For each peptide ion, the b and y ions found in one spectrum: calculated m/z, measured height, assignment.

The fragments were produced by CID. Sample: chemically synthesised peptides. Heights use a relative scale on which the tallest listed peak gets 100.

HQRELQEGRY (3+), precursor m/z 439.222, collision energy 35
(182.08 8) "y1"
(198.11 1) "y3 2+"
(211.62 3) "b3 2+"
(262.63 7) "y4 2+"
(266.12 5) "b2"
(276.14 11) "b4 2+"
(326.66 1) "y5 2+"
(332.68 13) "b5 2+"
(338.18 1) "y2"
(395.20 23) "y3"
(396.71 26) "b6 2+"
(422.23 13) "b3"
(447.72 2) "y7 2+"
(461.23 13) "b7 2+"
(489.74 4) "b8 2+"
(524.25 28) "y4"
(525.77 35) "y8 2+"
(551.27 10) "b4"
(567.79 8) "b9 2+"
(589.80 100) "y9 2+"
(652.30 9) "y5"
(664.35 3) "b5"
(765.39 3) "y6"
(792.41 1) "b6"
(894.43 1) "y7"
(921.45 1) "b7"
(978.48 1) "b8"

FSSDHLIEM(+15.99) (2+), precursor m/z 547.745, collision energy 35
(166.05 11) "y1"
(235.11 6) "b2"
(295.10 29) "y2"
(322.14 1) "b3"
(344.16 1) "b6 2+"
(387.18 2) "y6 2+"
(408.18 7) "y3"
(430.69 2) "y7 2+"
(437.17 1) "b4"
(465.22 3) "b8 2+"
(474.21 2) "y8 2+"
(521.26 5) "y4"
(574.23 4) "b5"
(658.32 2) "y5"
(687.31 13) "b6"
(773.35 3) "y6"
(800.39 100) "b7"
(860.38 18) "y7"
(929.44 54) "b8"
(947.41 5) "y8"

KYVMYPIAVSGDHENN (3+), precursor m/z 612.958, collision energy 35
(247.10 2) "y2"
(257.11 1) "y4 2+"
(292.17 2) "b2"
(343.13 1) "y6 2+"
(343.17 1) "b5 2+"
(376.15 1) "y3"
(386.65 6) "y7 2+"
(391.70 12) "b6 2+"
(436.18 9) "y8 2+"
(448.24 7) "b7 2+"
(471.70 5) "y9 2+"
(483.76 12) "b8 2+"
(513.21 2) "y4"
(522.27 8) "b4"
(528.24 1) "y10 2+"
(533.29 30) "b9 2+"
(576.77 44) "y11 2+"
(576.81 44) "b10 2+"
(605.32 2) "b11 2+"
(628.23 3) "y5"
(658.30 1) "y12 2+"
(662.83 1) "b12 2+"
(685.25 26) "y6"
(685.34 26) "b5"
(723.82 1) "y13 2+"
(731.36 2) "b13 2+"
(772.29 21) "y7"
(773.35 7) "y14 2+"
(782.39 2) "b6"
(795.88 83) "b14 2+"
(852.91 100) "b15 2+"
(854.89 15) "y15 2+"
(871.35 6) "y8"
(895.47 9) "b7"
(942.39 5) "y9"
(966.51 13) "b8"
(1055.48 1) "y10"
(1065.58 4) "b9"
(1152.53 1) "y11"
(1152.61 1) "b10"
(1315.59 1) "y12"
(1324.66 1) "b12"

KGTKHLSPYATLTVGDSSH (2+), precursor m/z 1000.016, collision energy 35
(287.17 1) "b3"
(330.14 29) "y3"
(415.27 41) "b4"
(445.17 4) "y4"
(494.24 1) "y10 2+"
(502.19 57) "y5"
(552.33 6) "b5"
(601.26 32) "y6"
(624.30 6) "y12 2+"
(649.37 1) "b12 2+"
(665.41 61) "b6"
(667.81 2) "y13 2+"
(699.89 6) "b13 2+"
(702.31 54) "y7"
(724.36 2) "y14 2+"
(749.42 14) "b14 2+"
(752.44 75) "b7"
(777.94 5) "b15 2+"
(792.89 9) "y15 2+"
(815.39 33) "y8"
(835.45 25) "b16 2+"
(849.49 5) "b8"
(856.93 8) "y16 2+"
(878.97 21) "b17 2+"
(907.46 6) "y17 2+"
(916.44 33) "y9"
(922.48 93) "b18 2+"
(935.97 100) "y18 2+"
(987.47 19) "y10"

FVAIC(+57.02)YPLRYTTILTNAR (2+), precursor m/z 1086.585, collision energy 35
(318.18 15) "b3"
(360.20 5) "y3"
(431.27 10) "b4"
(461.25 17) "y4"
(560.80 1) "b9 2+"
(574.33 41) "y5"
(591.30 5) "b5"
(604.84 4) "y10 2+"
(642.33 6) "b10 2+"
(661.38 3) "y11 2+"
(687.41 26) "y6"
(692.86 1) "b11 2+"
(709.91 24) "y12 2+"
(743.38 1) "b12 2+"
(754.36 11) "b6"
(788.46 33) "y7"
(799.92 4) "b13 2+"
(851.41 8) "b7"
(856.47 4) "b14 2+"
(871.46 27) "y14 2+"
(889.51 46) "y8"
(906.99 3) "b15 2+"
(928.00 26) "y15 2+"
(963.52 24) "y16 2+"
(964.01 24) "b16 2+"
(964.50 6) "b8"
(999.53 5) "b17 2+"
(1013.05 9) "y17 2+"
(1052.57 100) "y9"
(1120.60 43) "b9"
(1283.66 16) "b10"
(1321.76 2) "y11"
(1384.71 45) "b11"
(1418.81 7) "y12"
(1485.76 28) "b12"
(1581.87 9) "y13"
(1598.84 77) "b13"
(1711.92 51) "b14"
(1741.91 3) "y14"
(1812.97 23) "b15"
(1854.99 1) "y15"
(1926.03 2) "y16"
(1927.01 21) "b16"
(1998.05 36) "b17"

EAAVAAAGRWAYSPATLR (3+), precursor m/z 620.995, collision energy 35
(201.09 3) "b2"
(272.12 7) "b3"
(279.17 13) "y5 2+"
(288.20 4) "y2"
(322.69 11) "y6 2+"
(371.19 9) "b4"
(389.25 4) "y3"
(399.22 6) "b9 2+"
(404.22 12) "y7 2+"
(439.74 5) "y8 2+"
(442.23 10) "b5"
(460.29 6) "y4"
(492.26 14) "b10 2+"
(513.27 11) "b6"
(527.78 33) "b11 2+"
(557.34 55) "y5"
(584.30 25) "b7"
(609.31 89) "b12 2+"
(610.83 22) "y10 2+"
(639.34 42) "y11 2+"
(641.33 3) "b8"
(644.37 42) "y6"
(652.82 27) "b13 2+"
(674.86 49) "y12 2+"
(701.35 9) "b14 2+"
(710.38 58) "y13 2+"
(736.87 11) "b15 2+"
(745.90 100) "y14 2+"
(787.39 11) "b16 2+"
(795.43 26) "y15 2+"
(797.43 8) "b9"
(807.44 56) "y7"
(830.95 35) "y16 2+"
(866.47 8) "y17 2+"
(878.47 6) "y8"
(983.51 2) "b10"
(1054.54 5) "b11"
(1064.55 4) "y9"
(1217.61 1) "b12"
(1304.64 1) "b13"
(1348.71 1) "y12"
(1419.75 1) "y13"

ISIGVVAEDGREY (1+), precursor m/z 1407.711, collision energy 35
(467.22 1) "y3"
(470.30 1) "b5"
(524.25 100) "y4"
(569.37 1) "b6"
(639.27 21) "y5"
(640.40 2) "b7"
(768.32 3) "y6"
(769.45 1) "b8"
(839.35 7) "y7"
(884.47 2) "b9"
(938.42 5) "y8"
(941.49 1) "b10"
(1037.49 6) "y9"
(1094.51 9) "y10"
(1097.59 33) "b11"
(1207.60 10) "y11"
(1226.64 43) "b12"
(1294.63 3) "y12"

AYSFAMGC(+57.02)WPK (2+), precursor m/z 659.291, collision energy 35
(235.11 12) "b2"
(244.17 13) "y2"
(322.14 10) "b3"
(425.19 1) "y7 2+"
(430.24 18) "y3"
(469.21 4) "b4"
(498.73 3) "y8 2+"
(540.25 20) "b5"
(542.24 33) "y9 2+"
(590.28 15) "y4"
(623.77 5) "y10 2+"
(647.30 100) "y5"
(671.29 18) "b6"
(728.31 7) "b7"
(778.34 73) "y6"
(849.37 57) "y7"
(888.34 8) "b8"
(996.44 25) "y8"
(1074.42 26) "b9"
(1083.47 60) "y9"
(1171.47 3) "b10"
(1246.54 1) "y10"

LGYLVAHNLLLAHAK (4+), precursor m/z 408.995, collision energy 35
(119.07 1) "y3 3+"
(142.75 2) "y4 3+"
(147.11 1) "y1"
(171.11 9) "b2"
(178.11 1) "y3 2+"
(213.63 2) "y4 2+"
(218.14 2) "y6 3+"
(218.15 2) "y2"
(255.84 1) "y7 3+"
(270.17 4) "y5 2+"
(293.85 1) "y8 3+"
(326.71 2) "y6 2+"
(334.18 8) "b3"
(339.54 2) "y9 3+"
(355.21 4) "y3"
(363.22 5) "y10 3+"
(377.72 2) "b7 2+"
(383.25 2) "y7 2+"
(396.24 13) "y11 3+"
(426.25 14) "y4"
(433.93 20) "y12 3+"
(434.74 5) "b8 2+"
(440.27 3) "y8 2+"
(447.26 2) "b4"
(488.29 71) "y13 3+"
(491.28 7) "b9 2+"
(507.30 100) "y14 3+"
(508.80 8) "y9 2+"
(539.33 24) "y5"
(544.32 23) "y10 2+"
(546.33 1) "b5"
(547.82 6) "b10 2+"
(593.86 29) "y11 2+"
(604.36 1) "b11 2+"
(617.37 1) "b6"
(639.88 1) "b12 2+"
(650.40 40) "y12 2+"
(652.41 5) "y6"
(708.41 1) "b13 2+"
(754.42 1) "b7"
(760.44 1) "y14 2+"
(765.50 1) "y7"
(868.47 2) "b8"
(879.54 1) "y8"
(981.55 2) "b9"
(1016.60 1) "y9"
(1094.64 1) "b10"

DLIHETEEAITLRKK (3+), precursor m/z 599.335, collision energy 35
(216.16 1) "y3 2+"
(229.12 10) "b2"
(240.13 1) "b4 2+"
(272.70 1) "y4 2+"
(275.21 1) "y2"
(304.66 1) "b5 2+"
(323.22 2) "y5 2+"
(342.20 3) "b3"
(355.18 1) "b6 2+"
(379.77 4) "y6 2+"
(415.28 7) "y7 2+"
(419.70 1) "b7 2+"
(431.31 3) "y3"
(479.26 16) "b4"
(479.81 16) "y8 2+"
(484.22 4) "b8 2+"
(519.74 3) "b9 2+"
(544.33 7) "y9 2+"
(544.39 7) "y4"
(576.28 1) "b10 2+"
(608.30 4) "b5"
(626.81 3) "b11 2+"
(645.44 20) "y5"
(659.37 30) "y11 2+"
(683.35 1) "b12 2+"
(709.35 4) "b6"
(727.90 100) "y12 2+"
(758.52 6) "y6"
(761.40 5) "b13 2+"
(784.44 34) "y13 2+"
(825.45 28) "b14 2+"
(829.56 3) "y7"
(838.39 4) "b7"
(958.60 1) "y8"
(967.44 6) "b8"
(1038.47 10) "b9"
(1087.65 1) "y9"
(1151.56 2) "b10"
(1188.69 1) "y10"
(1252.61 1) "b11"
(1317.74 1) "y11"
(1365.69 1) "b12"

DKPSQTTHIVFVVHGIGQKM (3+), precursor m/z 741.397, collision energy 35
(244.13 2) "b2"
(278.15 2) "y2"
(317.17 1) "y6 2+"
(329.16 1) "b6 2+"
(341.18 1) "b3"
(385.70 2) "y7 2+"
(406.21 1) "y3"
(428.21 1) "b4"
(435.24 2) "y8 2+"
(448.22 2) "b8 2+"
(463.23 5) "y4"
(504.76 5) "b9 2+"
(554.29 6) "b10 2+"
(556.27 2) "b5"
(558.31 2) "y10 2+"
(576.32 2) "y5"
(607.84 2) "y11 2+"
(627.83 6) "b11 2+"
(633.34 8) "y6"
(657.32 2) "b6"
(664.38 4) "y12 2+"
(677.36 9) "b12 2+"
(726.90 7) "b13 2+"
(732.91 15) "y13 2+"
(758.37 1) "b7"
(770.40 6) "y7"
(783.43 2) "y14 2+"
(823.94 4) "b15 2+"
(833.96 3) "y15 2+"
(869.47 4) "y8"
(880.48 7) "b16 2+"
(895.43 2) "b8"
(897.99 2) "y16 2+"
(908.99 4) "b17 2+"
(941.50 5) "y17 2+"
(968.53 2) "y9"
(973.02 12) "b18 2+"
(990.03 100) "y18 2+"
(1008.51 1) "b9"
(1037.07 5) "b19 2+"
(1054.08 1) "y19 2+"
(1107.58 1) "b10"
(1115.60 5) "y10"
(1214.67 2) "y11"
(1254.65 1) "b11"
(1327.76 1) "y12"
(1353.72 1) "b12"
(1452.78 1) "b13"
(1464.81 1) "y13"

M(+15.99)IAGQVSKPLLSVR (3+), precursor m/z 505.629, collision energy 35
(175.12 2) "y1"
(181.11 1) "y3 2+"
(237.66 1) "y4 2+"
(261.13 12) "b2"
(274.19 1) "y2"
(294.20 1) "y5 2+"
(332.16 8) "b3"
(342.72 15) "y6 2+"
(361.22 4) "y3"
(389.19 2) "b4"
(406.77 6) "y7 2+"
(416.22 8) "b8 2+"
(450.29 8) "y8 2+"
(474.30 6) "y4"
(499.82 8) "y9 2+"
(517.24 2) "b5"
(521.29 2) "b10 2+"
(563.85 3) "y10 2+"
(587.39 2) "y5"
(592.36 38) "y11 2+"
(616.31 4) "b6"
(621.35 1) "b12 2+"
(627.88 100) "y12 2+"
(670.88 2) "b13 2+"
(684.42 31) "y13 2+"
(684.44 31) "y6"
(703.34 4) "b7"
(812.54 1) "y7"
(831.44 4) "b8"
(899.57 1) "y8"
(998.64 1) "y9"
(1041.58 1) "b10"
(1126.69 1) "y10"

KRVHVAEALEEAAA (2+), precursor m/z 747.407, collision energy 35
(232.13 1) "y3"
(285.20 1) "b2"
(361.17 1) "y4"
(384.27 1) "b3"
(410.74 1) "b7 2+"
(446.26 1) "b8 2+"
(490.21 1) "y5"
(502.80 2) "b9 2+"
(521.33 2) "b4"
(567.32 5) "b10 2+"
(603.30 3) "y6"
(605.31 1) "y12 2+"
(620.40 5) "b5"
(631.85 19) "b11 2+"
(667.36 56) "b12 2+"
(674.34 1) "y7"
(683.36 2) "y13 2+"
(691.44 3) "b6"
(702.88 100) "b13 2+"
(803.38 1) "y8"
(820.48 5) "b7"
(874.42 1) "y9"
(891.52 4) "b8"
(973.48 1) "y10"
(1004.60 6) "b9"
(1110.54 1) "y11"
(1133.64 4) "b10"
(1209.61 1) "y12"
(1262.69 1) "b11"
(1333.72 1) "b12"
(1365.71 1) "y13"